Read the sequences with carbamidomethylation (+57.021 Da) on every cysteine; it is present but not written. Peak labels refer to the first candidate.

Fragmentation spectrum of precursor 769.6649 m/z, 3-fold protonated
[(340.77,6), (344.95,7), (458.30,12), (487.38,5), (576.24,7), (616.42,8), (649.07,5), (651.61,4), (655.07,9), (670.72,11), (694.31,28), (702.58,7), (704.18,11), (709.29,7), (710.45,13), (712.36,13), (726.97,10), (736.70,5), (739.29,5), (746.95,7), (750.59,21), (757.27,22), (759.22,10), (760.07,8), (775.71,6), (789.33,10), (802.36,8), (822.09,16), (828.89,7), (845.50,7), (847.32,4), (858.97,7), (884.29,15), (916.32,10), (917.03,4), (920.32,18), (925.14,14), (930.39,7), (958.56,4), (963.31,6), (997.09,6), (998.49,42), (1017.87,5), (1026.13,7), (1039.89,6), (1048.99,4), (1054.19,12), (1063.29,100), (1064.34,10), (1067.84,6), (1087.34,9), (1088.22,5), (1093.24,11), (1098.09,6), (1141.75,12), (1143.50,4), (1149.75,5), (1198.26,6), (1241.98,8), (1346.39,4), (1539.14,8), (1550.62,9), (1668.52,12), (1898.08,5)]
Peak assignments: y6 = 757.27, y7 = 920.32, b4 = 458.30, b8 = 884.29, b9 = 998.49, b12(2+) = 694.31, b13 = 1550.62, b16(2+) = 963.31, b18(2+) = 1063.29, y6-H2O = 739.29
Proposed peptide: ACLLPETVNMEEYPYDAEY - very likely
Mods: only the fixed ones
Chemical formula: C102H147N21O36S2
Explained intensity: 37%
Cleavages seen: 7 of 18
Source protein: Aldose reductase-related protein 2 (Akr1b8, P45377)
Organism: Mus musculus

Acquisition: The sample analysed here came from Mus musculus. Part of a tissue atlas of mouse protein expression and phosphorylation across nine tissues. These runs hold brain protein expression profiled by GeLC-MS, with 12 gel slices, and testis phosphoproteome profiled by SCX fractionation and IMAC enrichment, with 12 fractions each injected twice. Sample details: run type: fraction series; material: testis; extract: phosphopeptides, SCX-IMAC enrichment; fraction: 2. Peptides were produced with trypsin as the protease. Precursors were fragmented using CID; instrument: LTQ Orbitrap. Low-resolution MS/MS; allow 0.5 m/z on fragment masses.